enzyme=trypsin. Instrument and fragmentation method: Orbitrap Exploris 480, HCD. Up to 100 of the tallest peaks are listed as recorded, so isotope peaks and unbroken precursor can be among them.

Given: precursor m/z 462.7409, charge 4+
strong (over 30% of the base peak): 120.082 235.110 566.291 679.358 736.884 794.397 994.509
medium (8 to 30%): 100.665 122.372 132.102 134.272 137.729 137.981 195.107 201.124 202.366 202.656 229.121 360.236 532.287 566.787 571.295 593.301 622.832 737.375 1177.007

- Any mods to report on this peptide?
  No modifications to list.

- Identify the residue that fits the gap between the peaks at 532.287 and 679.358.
  The interval measures 147.071 and matches phenylalanine (F), residue mass 147.068.

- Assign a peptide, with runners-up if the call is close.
  LDFDIIHSIDFGDGRK - near certain

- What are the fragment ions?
  * 120.08 = imm. F
* 201.12 = a2
* 229.12 = b2
* 360.24 = y3
* 532.29 = y5
* 566.29 = y10^2
* 622.83 = y11^2
* 679.36 = y6
* 736.88 = y13^2
* 794.40 = y7
* 994.51 = y9

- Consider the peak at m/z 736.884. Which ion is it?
  What appears at m/z 736.884 is y13^2, namely the last 13 residues (DIIHSIDFGDGRK), charge 2+.

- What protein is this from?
  Transcriptional repressor (GFC01_08590, A0A6N7IS91, Desulfofundulus thermobenzoicus), residues 67 to 82; the same sequence is also encoded elsewhere (other genes: 1).

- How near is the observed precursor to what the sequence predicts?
  theoretical_mz=462.7376; error=+7.1 ppm.

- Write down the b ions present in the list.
  b2.